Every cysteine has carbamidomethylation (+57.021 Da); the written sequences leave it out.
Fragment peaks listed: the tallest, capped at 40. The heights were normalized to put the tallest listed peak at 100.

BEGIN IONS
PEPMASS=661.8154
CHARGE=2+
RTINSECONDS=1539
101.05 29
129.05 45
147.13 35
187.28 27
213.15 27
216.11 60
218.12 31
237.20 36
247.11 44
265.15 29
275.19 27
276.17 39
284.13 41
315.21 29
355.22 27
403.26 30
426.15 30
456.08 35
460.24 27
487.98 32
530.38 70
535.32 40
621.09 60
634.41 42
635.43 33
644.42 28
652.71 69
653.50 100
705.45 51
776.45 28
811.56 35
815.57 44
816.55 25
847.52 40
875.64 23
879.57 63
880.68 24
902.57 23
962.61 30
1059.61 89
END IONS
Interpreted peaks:
  147.13 y1
  218.12 y2
  460.24 y4
  875.64 y7
  487.98 y8^2
  129.05 y1-H2O
  275.19 b2-NH3
  101.05 a1
  652.71 parent-H2O^2
Ranking:
1. QYGVM(ox)MHEIAK (confidence 55%)
2. QYGVMM(ox)HEIAK (confidence 45%)
The peaks do not settle the modification site.
Measured neutral mass: 1321.616 Da

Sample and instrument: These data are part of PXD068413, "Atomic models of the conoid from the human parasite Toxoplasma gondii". Sample organism: Toxoplasma gondii. Peptides were generated by digestion with trypsin. Which instrument? Orbitrap Eclipse. Low-resolution MS/MS; allow 0.5 m/z on fragment masses.